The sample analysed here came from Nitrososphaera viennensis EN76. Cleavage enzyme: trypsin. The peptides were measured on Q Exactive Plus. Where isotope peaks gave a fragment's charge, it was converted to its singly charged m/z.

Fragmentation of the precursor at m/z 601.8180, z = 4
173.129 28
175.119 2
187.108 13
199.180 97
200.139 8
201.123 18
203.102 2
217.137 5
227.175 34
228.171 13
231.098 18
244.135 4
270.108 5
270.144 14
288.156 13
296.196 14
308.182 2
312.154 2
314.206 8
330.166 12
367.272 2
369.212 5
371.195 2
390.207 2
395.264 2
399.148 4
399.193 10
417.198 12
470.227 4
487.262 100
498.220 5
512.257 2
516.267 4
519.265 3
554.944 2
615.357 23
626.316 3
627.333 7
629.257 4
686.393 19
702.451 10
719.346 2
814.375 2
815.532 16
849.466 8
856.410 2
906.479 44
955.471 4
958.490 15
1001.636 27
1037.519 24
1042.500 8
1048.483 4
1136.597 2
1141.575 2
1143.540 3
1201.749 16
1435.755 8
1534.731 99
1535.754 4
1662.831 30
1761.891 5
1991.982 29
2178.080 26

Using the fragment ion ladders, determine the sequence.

The neutral mass calculated from the precursor m/z 601.8180 and charge 4+ is 2403.243 Da.

Reading the y ions from the C-terminus, with water plus a proton (19.018) as the start:
y1 175.119: +156.101 = R
y? 390.207: +215.088 = maybe N + T, or Q + S; order not shown
y? 487.262: +97.055 = P
y? 615.357: +128.095 = K
y? 686.393: +71.036 = A
y? 849.466: +163.073 = Y
y? 906.479: +57.013 = G
y? 1037.519: +131.040 = M
y? 1136.597: +99.078 = V
y? 1534.731: +398.134 = unidentified residues
y? 1662.831: +128.100 = K
y? 1761.891: +99.060 = V
y? 1991.982: +230.091 = maybe E + T, or M + V; order not shown
y? 2178.080: +186.098 = maybe W, or S + V; order not shown
What is left from the last y ion to MH+: 226.17 = a mass that would fit L/I + L/I

b fragments, read from the N-terminus, starting with one proton (1.007):
b2 227.175: +226.168 = a mass that would fit L/I + L/I
b3 314.206: +87.031 = S

From b 314.206, y 1991.982 and the neutral mass: 99.07 = V

Together the steps give [226.168]SV[230.091]VK[398.134]VMGYAKP[215.088]R, with each open stretch written as its mass.

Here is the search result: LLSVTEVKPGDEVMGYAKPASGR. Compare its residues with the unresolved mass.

LL weighs 226.168, for the gap of 226.168.
TE weighs 230.090, for the gap of 230.091.
PGDE weighs 398.144, for the gap of 398.134.
ASG weighs 215.091, for the gap of 215.088.
The peptide's calculated mass is 2403.247 Da.

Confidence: high, 99%
Peak labels:
173.129  internal LS-CO
175.119  y1
187.108  internal SV
199.180  a2
200.139  internal AK
201.123  internal LS
203.102  internal TE-CO
227.175  b2
228.171  internal VK
231.098  internal TE
244.135  y5^2
270.108  internal PGD
270.144  internal SVT-H2O
288.156  internal SVT
296.196  b3-H2O
308.182  y6^2
312.154  internal VTE-H2O
314.206  b3
330.166  internal VTE
390.207  y4
395.264  b4-H2O
399.148  internal PGDE
417.198  internal SVTE
487.262  y5
498.220  internal PGDEV
519.265  y10^2
554.944  y16^3
615.357  y6
629.257  internal PGDEVM
686.393  y7
719.346  y14^2
849.466  y8
906.479  y9
1037.519  y10
1136.597  y11
1534.731  y15
1662.831  y16
1761.891  y17
1991.982  y19
2178.080  y21